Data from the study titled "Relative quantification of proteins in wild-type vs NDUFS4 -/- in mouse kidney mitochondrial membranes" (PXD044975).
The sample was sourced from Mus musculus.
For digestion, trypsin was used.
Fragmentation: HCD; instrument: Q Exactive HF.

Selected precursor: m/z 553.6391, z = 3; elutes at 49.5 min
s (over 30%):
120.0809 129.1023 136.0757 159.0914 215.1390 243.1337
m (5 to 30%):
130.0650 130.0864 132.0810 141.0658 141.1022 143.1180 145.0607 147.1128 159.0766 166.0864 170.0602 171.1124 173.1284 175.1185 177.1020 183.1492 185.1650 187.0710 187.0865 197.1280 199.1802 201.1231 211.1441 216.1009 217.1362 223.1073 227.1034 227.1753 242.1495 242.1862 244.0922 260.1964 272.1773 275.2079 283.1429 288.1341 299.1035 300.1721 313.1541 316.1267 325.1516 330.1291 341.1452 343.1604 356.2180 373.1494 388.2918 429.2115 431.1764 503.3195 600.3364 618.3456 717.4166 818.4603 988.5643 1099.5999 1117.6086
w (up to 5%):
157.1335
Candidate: IELWEGLTVDDIKK (confident)
Molecular formula: C76H123N17O24 | Theoretical neutral mass: 1657.8927 Da | Precursor error: +1.7 ppm | Explained intensity: 46% | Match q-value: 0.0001 | Observed mass: 1657.895 Da | Order taken from the database: I1-E2, G6-L7
Marked peaks: 129.1023: y1-H2O+, 130.0864: y1-NH3+, 147.1128: y1+, 159.0914: W immonium, 215.1390: a2+, 243.1337: b2+, 275.2079: y2+, 330.1291: VDD internal, 356.2180: b3+, 373.1494: WEG internal, 388.2918: y3+, 429.2115: ELW internal, 431.1764: TVDD internal, 503.3195: y4+, 600.3364: y5-H2O+, 618.3456: y5+, 717.4166: y6+, 818.4603: y7+, 988.5643: y9+, 1099.5999: y10-H2O+, 1117.6086: y10+